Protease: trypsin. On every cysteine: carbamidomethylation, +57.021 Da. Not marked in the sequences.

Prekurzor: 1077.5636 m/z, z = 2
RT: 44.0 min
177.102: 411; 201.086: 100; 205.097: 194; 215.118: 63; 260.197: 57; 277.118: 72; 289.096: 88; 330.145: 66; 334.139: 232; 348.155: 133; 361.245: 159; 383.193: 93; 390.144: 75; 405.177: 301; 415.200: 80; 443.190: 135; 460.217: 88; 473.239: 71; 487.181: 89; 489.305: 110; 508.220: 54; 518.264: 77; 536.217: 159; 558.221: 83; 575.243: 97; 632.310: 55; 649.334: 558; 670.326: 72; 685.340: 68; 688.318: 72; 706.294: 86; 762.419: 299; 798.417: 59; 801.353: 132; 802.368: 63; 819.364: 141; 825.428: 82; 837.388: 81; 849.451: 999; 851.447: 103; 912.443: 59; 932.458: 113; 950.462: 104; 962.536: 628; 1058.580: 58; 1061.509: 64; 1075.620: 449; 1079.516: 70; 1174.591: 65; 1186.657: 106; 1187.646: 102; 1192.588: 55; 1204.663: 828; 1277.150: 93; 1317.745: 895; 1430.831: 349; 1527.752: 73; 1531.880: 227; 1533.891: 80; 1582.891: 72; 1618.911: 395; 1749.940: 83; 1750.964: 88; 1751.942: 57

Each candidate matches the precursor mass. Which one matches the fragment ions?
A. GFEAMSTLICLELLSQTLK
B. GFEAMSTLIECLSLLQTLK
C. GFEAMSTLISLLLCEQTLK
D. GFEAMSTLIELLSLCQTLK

D. A count of matched b and y ions gives 15 for A, 17 for B, 15 for C and 22 for D.

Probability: 99%
Fragment assignments:
ion	m/z
y2	260.197
y3	361.245
y4	489.305
y5	649.334
y6	762.419
y7	849.451
y8	962.536
y9	1075.620
y10	1204.663
y11	1317.745
y12	1430.831
y13	1531.880
y14	1618.911
y15	1749.940
b2	205.097
b3	334.139
b4	405.177
b5	536.217
b8	837.388
b9	950.462
b10	1079.516
b11	1192.588
y5-NH3	632.310
y10-H2O	1186.657
y10-NH3	1187.646
b7-H2O	706.294
b8-H2O	819.364
b9-H2O	932.458
b11-H2O	1174.591
a2	177.102
a5	508.220
internal-EA	201.086
internal-FE	277.118
internal-CQ	289.096
internal-FEA-H2O	330.145
internal-FEA	348.155
internal-CQT	390.144